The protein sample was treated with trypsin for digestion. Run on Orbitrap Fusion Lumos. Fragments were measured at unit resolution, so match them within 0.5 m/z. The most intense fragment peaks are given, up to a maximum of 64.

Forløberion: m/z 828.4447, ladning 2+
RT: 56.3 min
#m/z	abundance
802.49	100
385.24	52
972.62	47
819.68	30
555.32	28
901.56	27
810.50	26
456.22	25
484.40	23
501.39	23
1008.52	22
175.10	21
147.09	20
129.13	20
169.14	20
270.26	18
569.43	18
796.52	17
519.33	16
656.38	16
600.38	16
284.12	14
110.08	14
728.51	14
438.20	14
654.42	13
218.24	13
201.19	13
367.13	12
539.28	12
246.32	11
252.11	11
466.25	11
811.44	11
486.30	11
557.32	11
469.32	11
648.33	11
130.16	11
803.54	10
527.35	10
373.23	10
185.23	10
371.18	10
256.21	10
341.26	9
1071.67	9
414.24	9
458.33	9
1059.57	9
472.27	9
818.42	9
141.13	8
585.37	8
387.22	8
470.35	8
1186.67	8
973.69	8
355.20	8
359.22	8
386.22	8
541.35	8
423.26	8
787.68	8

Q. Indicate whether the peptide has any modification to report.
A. None.

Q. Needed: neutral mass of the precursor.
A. Taking the proton mass 1.00728 off the m/z and then multiplying by 2 gives 1654.875 Da.

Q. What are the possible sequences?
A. LSPATDVAVPADSSVVK (very strong)

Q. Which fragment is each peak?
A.
mz,ion
802.49,y8
972.62,y10
819.68,precursor-H2O^2+
901.56,y9
501.39,y5-H2O
147.09,y1
129.13,y1-H2O
270.26,a3
519.33,y5
656.38,a7
728.51,y15^2+
201.19,b2
246.32,y2
557.32,a6
803.54,y8 isotope
341.26,a4
1071.67,y11
585.37,b6
470.35,b5
1186.67,y12
973.69,y10 isotope

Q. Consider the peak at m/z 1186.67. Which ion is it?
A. Peak m/z 1186.67 -> y12: the last 12 residues (DVAVPADSSVVK), charge 1+.

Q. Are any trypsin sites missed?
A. None present.

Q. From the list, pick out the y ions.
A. y1, y2, y5, y8, y9, y10, y11, y12 and y15.

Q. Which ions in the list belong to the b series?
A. b2, b5 and b6.